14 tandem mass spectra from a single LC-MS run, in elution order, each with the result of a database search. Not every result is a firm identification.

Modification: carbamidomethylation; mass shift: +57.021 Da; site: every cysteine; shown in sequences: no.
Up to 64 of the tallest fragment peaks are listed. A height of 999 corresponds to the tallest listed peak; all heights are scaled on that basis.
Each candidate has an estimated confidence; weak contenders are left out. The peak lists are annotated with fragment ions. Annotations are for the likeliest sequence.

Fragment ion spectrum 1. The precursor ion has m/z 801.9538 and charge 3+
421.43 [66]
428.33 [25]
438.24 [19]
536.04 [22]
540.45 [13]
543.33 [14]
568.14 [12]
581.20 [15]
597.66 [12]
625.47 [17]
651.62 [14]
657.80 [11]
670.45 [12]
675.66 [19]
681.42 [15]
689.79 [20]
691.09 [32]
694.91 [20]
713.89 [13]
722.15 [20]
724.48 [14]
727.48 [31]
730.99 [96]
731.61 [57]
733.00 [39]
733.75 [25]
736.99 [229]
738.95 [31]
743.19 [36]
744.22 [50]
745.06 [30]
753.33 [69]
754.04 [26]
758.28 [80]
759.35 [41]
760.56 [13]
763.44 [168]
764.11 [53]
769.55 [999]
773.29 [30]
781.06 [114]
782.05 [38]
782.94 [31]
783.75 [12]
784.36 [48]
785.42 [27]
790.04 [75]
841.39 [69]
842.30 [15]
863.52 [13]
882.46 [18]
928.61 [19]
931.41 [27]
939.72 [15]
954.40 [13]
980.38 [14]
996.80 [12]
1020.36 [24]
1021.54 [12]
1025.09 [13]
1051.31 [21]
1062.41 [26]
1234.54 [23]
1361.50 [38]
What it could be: no confident match

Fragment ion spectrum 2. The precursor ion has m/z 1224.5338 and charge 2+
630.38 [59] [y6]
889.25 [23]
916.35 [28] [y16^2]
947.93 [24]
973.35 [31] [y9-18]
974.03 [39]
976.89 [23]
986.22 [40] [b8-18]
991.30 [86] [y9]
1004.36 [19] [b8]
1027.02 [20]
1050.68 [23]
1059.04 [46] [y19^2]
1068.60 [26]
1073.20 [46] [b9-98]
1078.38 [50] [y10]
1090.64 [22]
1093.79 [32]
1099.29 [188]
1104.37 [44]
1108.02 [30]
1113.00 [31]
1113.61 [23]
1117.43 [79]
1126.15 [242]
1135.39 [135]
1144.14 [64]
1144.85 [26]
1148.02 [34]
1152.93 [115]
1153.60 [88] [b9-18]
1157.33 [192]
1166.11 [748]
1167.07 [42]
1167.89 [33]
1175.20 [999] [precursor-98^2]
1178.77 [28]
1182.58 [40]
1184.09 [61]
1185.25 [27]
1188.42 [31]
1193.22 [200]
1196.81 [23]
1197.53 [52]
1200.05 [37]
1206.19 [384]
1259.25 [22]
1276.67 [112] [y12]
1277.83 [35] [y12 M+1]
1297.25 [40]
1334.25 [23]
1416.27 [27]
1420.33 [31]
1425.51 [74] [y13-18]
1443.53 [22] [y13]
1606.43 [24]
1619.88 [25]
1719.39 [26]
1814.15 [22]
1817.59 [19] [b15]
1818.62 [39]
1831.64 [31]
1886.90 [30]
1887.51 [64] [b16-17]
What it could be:
1) YS(ph)PTSPKYS(ph)PTSPTYSPTTPK via the M+1 peak, 0.40
2) YSPTS(ph)PKYS(ph)PTSPTYSPTTPK via the M+1 peak, 0.30

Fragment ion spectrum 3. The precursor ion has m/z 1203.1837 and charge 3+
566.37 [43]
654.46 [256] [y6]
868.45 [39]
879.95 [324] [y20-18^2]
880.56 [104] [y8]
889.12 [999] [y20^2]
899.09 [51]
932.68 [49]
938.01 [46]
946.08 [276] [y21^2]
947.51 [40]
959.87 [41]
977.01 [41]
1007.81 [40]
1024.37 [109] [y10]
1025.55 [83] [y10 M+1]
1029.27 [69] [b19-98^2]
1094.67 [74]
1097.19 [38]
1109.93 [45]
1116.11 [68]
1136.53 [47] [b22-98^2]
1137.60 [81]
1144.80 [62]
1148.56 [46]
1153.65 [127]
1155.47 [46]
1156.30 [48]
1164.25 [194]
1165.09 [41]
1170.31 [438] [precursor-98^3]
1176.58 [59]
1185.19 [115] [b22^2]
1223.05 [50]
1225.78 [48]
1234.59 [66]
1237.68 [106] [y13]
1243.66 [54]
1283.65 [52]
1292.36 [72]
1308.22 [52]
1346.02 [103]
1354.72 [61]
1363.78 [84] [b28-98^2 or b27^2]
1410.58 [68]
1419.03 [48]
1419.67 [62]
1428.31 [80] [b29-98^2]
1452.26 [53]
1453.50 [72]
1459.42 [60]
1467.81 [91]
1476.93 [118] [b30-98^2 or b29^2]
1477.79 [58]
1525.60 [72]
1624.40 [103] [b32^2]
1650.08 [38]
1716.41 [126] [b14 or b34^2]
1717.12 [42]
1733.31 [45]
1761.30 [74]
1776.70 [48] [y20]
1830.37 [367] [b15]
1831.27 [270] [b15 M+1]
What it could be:
1) S(ph)QLVHGCSQDS(ph)DELNPGGLGSAGGVGSPEPPTSPR via the M+1 peak, 0.30
2) SQLVHGCS(ph)QDS(ph)DELNPGGLGSAGGVGSPEPPTSPR via the M+1 peak, 0.30
3) S(ph)QLVHGCS(ph)QDSDELNPGGLGSAGGVGSPEPPTSPR via the M+1 peak, 0.25

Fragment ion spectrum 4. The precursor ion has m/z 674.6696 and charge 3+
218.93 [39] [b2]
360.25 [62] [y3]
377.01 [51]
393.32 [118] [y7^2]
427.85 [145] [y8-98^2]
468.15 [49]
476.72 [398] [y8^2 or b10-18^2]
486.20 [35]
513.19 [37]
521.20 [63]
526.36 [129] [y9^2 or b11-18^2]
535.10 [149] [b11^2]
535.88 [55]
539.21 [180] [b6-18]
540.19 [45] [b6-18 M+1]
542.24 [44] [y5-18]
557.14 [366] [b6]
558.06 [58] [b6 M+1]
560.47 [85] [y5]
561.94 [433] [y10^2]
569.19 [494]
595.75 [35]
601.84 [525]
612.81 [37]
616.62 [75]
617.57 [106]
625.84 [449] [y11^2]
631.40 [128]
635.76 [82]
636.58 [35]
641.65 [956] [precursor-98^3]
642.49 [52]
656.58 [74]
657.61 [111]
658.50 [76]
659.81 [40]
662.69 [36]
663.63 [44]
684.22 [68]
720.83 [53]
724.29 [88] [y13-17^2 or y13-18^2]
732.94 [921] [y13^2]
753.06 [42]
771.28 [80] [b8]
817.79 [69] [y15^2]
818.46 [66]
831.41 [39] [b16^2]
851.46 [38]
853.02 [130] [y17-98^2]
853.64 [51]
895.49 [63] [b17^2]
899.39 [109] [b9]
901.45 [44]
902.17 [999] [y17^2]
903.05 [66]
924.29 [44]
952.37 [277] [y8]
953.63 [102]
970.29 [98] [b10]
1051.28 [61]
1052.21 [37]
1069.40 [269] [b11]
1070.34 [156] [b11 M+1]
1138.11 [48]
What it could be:
1) SMPAGLTLQAVS(ph)PQSLQGR via the M+1 peak, 0.98

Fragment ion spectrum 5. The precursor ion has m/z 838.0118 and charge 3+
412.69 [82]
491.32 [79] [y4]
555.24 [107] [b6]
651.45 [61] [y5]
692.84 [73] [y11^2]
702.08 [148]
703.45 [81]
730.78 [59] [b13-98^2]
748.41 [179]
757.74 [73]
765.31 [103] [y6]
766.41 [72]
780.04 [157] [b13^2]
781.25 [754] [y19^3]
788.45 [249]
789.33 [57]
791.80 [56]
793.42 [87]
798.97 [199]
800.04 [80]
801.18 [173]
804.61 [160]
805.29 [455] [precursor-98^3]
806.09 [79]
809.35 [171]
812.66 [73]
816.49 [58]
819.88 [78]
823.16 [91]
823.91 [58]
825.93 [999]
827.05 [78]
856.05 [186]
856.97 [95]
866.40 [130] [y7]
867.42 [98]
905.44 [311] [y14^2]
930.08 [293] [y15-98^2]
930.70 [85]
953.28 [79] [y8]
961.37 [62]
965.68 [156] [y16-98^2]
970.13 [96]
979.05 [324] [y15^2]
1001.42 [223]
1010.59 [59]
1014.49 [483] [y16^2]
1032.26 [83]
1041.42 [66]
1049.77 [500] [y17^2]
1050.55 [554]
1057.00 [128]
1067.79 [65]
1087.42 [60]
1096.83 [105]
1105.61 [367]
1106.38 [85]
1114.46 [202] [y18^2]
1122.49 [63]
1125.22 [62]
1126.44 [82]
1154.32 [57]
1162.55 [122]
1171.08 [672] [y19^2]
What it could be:
1) GILEAAFS(ph)EELT(ph)HSTNCTQDK via the M+1 peak, 0.75
2) GILEAAFS(ph)EELTHS(ph)TNCTQDK via the M+1 peak, 0.15
3) GILEAAFSEELT(ph)HS(ph)TNCTQDK via the M+1 peak, 0.05

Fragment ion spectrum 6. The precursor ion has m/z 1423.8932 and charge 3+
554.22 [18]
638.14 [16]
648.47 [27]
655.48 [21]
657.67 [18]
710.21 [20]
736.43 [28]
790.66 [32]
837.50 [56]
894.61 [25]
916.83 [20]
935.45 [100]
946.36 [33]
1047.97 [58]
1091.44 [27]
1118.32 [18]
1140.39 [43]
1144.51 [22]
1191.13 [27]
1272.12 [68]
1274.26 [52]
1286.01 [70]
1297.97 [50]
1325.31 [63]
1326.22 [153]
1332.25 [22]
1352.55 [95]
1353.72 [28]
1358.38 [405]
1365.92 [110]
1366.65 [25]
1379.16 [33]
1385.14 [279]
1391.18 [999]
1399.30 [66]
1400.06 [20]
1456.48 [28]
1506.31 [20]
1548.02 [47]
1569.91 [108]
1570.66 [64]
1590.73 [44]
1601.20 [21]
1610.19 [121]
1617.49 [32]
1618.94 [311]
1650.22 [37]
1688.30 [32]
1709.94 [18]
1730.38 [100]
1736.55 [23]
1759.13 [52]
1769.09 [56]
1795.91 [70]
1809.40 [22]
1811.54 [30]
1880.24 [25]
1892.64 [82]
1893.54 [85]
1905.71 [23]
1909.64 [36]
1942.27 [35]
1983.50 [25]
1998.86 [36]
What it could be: none found

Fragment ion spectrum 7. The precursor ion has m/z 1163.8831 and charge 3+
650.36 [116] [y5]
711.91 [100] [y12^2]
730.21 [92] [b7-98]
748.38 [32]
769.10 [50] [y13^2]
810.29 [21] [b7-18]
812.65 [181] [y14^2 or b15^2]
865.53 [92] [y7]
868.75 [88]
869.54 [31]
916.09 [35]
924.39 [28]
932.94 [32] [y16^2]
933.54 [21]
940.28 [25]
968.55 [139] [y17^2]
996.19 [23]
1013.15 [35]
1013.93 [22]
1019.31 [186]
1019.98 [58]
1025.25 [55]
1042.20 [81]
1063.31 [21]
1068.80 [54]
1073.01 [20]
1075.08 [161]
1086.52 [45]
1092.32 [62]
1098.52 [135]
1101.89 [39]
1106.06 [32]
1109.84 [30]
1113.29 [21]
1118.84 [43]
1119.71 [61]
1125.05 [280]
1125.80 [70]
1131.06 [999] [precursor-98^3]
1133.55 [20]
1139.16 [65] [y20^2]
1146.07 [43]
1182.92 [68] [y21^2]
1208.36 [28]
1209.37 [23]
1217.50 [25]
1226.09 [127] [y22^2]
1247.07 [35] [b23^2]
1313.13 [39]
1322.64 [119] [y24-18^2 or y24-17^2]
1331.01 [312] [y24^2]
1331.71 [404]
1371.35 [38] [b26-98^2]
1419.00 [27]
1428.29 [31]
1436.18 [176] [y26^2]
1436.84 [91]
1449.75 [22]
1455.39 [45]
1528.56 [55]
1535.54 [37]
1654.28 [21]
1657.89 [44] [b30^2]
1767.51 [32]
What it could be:
1) SVS(ph)PS(ph)PLPLSSNNIAQISNGQQLMSQPQLHR via the M+1 peak, 0.65
2) S(ph)VS(ph)PSPLPLSSNNIAQISNGQQLMSQPQLHR via the M+1 peak, 0.20
3) S(ph)VSPS(ph)PLPLSSNNIAQISNGQQLMSQPQLHR via the M+1 peak, 0.10

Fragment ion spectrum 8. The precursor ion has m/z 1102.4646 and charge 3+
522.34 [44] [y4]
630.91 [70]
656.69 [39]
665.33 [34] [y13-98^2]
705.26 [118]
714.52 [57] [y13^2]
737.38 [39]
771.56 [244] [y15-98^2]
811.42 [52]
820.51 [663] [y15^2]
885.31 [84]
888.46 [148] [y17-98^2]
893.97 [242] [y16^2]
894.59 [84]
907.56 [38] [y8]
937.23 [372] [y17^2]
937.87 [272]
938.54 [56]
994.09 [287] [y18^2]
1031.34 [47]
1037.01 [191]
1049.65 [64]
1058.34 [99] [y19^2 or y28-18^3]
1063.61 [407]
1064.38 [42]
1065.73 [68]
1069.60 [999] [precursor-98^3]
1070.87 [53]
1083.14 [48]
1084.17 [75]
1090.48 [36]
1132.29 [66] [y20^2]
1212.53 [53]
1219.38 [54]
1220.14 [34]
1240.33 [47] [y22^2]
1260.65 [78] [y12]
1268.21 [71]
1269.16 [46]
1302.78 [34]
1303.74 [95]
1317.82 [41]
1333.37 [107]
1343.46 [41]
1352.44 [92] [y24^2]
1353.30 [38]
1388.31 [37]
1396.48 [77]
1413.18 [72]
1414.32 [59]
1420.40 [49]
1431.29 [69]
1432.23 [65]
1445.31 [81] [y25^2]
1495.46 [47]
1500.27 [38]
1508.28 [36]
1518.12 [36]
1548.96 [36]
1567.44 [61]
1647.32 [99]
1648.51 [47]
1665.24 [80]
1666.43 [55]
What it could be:
1) GGEATWS(ph)GSEFEISFPDS(ph)PGAQAQADHLPR via the M+1 peak, 0.70
2) GGEAT(ph)WSGSEFEISFPDS(ph)PGAQAQADHLPR via the M+1 peak, 0.15
3) GGEATWSGS(ph)EFEISFPDS(ph)PGAQAQADHLPR via the M+1 peak, 0.10

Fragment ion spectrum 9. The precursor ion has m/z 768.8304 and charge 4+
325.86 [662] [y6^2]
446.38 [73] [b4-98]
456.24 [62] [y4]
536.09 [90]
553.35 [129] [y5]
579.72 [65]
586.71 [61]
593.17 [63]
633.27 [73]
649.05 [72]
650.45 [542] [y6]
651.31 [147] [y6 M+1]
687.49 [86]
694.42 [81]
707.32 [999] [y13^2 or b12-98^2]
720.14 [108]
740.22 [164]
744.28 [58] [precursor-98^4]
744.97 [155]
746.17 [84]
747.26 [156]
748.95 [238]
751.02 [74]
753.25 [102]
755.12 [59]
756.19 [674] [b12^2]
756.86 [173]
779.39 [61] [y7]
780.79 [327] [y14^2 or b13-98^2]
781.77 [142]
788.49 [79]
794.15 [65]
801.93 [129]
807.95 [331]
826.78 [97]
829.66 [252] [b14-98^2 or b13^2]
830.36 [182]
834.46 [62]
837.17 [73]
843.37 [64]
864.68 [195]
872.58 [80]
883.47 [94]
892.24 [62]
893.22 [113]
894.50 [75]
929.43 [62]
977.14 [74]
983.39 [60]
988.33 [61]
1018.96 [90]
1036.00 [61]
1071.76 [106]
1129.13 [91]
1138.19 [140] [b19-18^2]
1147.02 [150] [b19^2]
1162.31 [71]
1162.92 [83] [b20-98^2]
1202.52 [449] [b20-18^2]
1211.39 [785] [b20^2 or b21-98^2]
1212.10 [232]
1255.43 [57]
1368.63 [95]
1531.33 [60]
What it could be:
1) KTS(ph)FDQDS(ph)DVDIFPSDFTSEPPALPR via the M+1 peak, 0.45
2) KT(ph)SFDQDS(ph)DVDIFPSDFTSEPPALPR via the M+1 peak, 0.20
3) KT(ph)S(ph)FDQDSDVDIFPSDFTSEPPALPR via the M+1 peak, 0.15

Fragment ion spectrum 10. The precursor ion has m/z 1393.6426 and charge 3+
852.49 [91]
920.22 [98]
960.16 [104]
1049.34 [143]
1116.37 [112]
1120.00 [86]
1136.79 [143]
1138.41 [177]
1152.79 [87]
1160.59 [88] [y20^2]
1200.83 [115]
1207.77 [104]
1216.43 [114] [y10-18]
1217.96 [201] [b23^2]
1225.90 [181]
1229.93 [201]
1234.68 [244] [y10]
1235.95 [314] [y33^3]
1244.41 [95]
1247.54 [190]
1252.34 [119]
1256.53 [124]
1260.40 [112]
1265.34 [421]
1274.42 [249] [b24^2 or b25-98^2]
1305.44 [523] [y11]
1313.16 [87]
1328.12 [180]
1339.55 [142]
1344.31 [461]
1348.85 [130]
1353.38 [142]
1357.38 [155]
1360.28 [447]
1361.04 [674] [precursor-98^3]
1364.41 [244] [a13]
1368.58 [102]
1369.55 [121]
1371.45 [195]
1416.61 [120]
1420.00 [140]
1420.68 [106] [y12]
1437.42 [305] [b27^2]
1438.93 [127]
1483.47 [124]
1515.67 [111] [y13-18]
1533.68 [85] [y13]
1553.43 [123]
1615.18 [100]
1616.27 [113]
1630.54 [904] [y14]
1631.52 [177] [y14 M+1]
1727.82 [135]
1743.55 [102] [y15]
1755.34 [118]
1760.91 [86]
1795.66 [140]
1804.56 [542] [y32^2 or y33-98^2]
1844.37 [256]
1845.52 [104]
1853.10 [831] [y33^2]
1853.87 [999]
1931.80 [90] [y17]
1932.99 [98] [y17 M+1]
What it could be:
1) GQSTVPPCTAS(ph)PEPVKAAEQMSTLPIDAPS(ph)PLENLEQK via the M+1 peak, 0.75
2) GQSTVPPCT(ph)ASPEPVKAAEQMSTLPIDAPS(ph)PLENLEQK via the M+1 peak, 0.10

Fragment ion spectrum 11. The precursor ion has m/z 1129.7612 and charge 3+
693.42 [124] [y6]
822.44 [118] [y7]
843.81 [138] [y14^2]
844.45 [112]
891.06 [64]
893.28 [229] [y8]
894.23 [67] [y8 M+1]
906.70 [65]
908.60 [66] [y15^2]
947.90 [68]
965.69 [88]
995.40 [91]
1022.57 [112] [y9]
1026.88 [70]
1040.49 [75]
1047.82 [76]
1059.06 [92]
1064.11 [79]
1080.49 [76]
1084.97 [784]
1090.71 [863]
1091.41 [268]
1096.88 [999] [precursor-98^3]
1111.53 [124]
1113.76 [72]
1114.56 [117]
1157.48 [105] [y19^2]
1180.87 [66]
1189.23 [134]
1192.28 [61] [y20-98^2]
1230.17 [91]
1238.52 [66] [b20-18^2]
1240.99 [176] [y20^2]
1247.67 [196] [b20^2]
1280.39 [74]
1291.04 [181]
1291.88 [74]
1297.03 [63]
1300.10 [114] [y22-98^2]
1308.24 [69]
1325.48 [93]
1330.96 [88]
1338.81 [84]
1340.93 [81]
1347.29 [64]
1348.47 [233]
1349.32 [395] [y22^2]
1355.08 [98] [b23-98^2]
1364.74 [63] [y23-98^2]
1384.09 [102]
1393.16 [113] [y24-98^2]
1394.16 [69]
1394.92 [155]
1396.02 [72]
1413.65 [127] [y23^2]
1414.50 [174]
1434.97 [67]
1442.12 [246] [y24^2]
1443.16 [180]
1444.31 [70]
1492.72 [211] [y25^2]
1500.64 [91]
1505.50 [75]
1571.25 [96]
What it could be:
1) ECLTGESES(ph)SS(ph)EDEFEKEMEAELNSTMK via the M+1 peak, 0.45
2) ECLTGESES(ph)S(ph)SEDEFEKEMEAELNSTMK via the M+1 peak, 0.30
3) ECLTGESESS(ph)S(ph)EDEFEKEMEAELNSTMK via the M+1 peak, 0.15

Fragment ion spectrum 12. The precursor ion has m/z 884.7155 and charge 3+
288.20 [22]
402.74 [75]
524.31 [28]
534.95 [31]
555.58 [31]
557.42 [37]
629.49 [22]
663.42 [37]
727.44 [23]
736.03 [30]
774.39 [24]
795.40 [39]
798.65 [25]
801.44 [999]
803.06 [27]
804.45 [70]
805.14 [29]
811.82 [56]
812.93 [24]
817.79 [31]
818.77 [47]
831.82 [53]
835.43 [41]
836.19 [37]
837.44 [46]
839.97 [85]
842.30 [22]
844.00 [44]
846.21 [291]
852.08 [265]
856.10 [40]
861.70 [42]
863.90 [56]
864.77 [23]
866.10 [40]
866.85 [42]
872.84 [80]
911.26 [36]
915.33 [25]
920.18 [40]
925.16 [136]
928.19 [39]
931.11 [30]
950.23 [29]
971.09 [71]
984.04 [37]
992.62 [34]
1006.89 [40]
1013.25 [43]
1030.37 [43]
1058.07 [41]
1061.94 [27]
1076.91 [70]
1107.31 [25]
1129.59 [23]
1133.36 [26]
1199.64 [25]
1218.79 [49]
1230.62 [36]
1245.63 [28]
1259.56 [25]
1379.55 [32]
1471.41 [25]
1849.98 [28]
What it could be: not identified

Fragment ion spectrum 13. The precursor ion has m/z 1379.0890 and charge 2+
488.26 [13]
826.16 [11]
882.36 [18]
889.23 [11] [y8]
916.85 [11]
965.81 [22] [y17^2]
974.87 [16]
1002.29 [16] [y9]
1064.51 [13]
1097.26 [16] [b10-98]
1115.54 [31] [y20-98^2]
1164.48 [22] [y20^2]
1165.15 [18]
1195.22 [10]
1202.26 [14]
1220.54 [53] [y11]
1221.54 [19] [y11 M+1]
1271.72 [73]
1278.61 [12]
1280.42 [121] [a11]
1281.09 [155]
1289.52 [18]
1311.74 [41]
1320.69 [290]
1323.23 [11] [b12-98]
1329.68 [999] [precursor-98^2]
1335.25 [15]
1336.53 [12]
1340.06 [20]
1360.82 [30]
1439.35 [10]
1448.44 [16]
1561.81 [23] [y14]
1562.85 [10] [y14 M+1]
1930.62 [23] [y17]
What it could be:
1) SLLDS(ph)DDS(ph)SDLLDFALSASRPESR via the M+1 peak, 0.85
2) SLLDS(ph)DDSS(ph)DLLDFALSASRPESR via the M+1 peak, 0.10

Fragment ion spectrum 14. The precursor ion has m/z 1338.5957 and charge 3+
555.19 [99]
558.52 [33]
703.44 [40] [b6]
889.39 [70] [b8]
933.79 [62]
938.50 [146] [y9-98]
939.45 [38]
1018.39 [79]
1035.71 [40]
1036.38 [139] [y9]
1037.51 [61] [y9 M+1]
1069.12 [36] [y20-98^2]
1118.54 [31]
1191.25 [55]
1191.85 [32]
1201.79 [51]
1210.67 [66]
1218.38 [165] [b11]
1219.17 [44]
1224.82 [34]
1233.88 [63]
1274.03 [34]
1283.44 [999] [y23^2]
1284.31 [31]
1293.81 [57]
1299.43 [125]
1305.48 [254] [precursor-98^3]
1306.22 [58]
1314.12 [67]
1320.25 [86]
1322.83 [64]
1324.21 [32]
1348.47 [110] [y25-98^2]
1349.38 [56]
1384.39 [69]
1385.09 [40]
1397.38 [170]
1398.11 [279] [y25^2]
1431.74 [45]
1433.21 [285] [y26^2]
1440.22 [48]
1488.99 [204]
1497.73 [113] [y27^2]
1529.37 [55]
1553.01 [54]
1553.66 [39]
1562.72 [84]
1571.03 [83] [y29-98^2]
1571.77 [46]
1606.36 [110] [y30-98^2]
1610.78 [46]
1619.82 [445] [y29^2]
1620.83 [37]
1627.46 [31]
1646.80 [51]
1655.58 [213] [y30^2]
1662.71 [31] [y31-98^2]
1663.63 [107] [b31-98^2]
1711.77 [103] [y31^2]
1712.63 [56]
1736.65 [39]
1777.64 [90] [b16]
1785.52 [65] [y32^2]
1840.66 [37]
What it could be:
1) DQAQFLADEEAMPALFSALS(ph)VSSTERTPPSS(ph)SEQPK via the M+2 peak, 0.15
2) DQAQFLADEEAMPALFSALS(ph)VSSTERTPPS(ph)SSEQPK via the M+2 peak, 0.10
3) DQAQFLADEEAMPALFS(ph)ALSVSSTERTPPSS(ph)SEQPK via the M+2 peak, 0.10
4) DQAQFLADEEAMPALFS(ph)ALSVSSTERTPPS(ph)SSEQPK via the M+2 peak, 0.05

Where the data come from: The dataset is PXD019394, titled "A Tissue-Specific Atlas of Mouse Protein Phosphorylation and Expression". organism=Mus musculus. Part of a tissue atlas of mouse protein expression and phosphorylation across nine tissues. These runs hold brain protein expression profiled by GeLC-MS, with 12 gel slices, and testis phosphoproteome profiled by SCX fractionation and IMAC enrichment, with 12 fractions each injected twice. Recorded for this sample: run type: fraction series; material: testis; extract: phosphopeptides, SCX-IMAC enrichment; fraction: 4. Enzymatic digestion was performed using trypsin. Spectra were recorded on LTQ Orbitrap using CID fragmentation. Low-resolution MS/MS; allow 0.5 m/z on fragment masses.